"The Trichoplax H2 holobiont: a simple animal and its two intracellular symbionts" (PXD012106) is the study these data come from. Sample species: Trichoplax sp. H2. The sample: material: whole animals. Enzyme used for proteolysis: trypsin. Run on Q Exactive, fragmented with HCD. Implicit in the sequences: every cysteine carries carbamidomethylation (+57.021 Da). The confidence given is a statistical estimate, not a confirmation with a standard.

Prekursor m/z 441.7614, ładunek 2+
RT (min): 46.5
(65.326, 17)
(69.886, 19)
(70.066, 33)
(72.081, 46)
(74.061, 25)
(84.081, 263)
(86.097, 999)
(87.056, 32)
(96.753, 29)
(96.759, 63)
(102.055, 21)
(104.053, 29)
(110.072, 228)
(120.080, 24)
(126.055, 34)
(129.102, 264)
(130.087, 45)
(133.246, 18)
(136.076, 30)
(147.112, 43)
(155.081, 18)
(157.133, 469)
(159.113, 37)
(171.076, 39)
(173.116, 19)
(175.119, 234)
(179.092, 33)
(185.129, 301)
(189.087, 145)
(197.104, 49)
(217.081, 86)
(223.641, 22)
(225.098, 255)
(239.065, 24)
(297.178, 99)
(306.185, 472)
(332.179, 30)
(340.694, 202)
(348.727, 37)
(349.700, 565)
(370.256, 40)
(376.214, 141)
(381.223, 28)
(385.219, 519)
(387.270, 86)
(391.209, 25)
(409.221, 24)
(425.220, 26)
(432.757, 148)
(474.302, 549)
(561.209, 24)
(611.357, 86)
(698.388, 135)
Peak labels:
* 175.119 = y1 +R
* 387.270 = y3 +VL
* 474.302 = y4 +S
* 611.357 = y5 +H
* 306.185 = y5++
* 698.388 = y6 +S
* 349.700 = y6++
* 385.219 = y7++ +A
* 185.129 = b2 +LA
* 409.221 = b4 +SH
* 297.178 = y5-H2O++
* 340.694 = y6-H2O++
* 376.214 = y7-H2O++
* 391.209 = b4-H2O
* 157.133 = a2
* 381.223 = a4
* 432.757 = prec-H2O++
* 197.104 = int. SH-CO
* 225.098 = int. SH
* 72.081 = imm(V)
* 86.097 = imm(L/I)
* 110.072 = imm(H)
Peptide matches:
1. LASHSVLR: 0.99
PTMs: none
Elemental formula: C38H67N13O11
Precursor mass error: -0.1 ppm
Share of listed intensity explained: 78%
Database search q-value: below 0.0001
Source protein: PX domain-containing protein (TRIADDRAFT_57104, B3S0M6)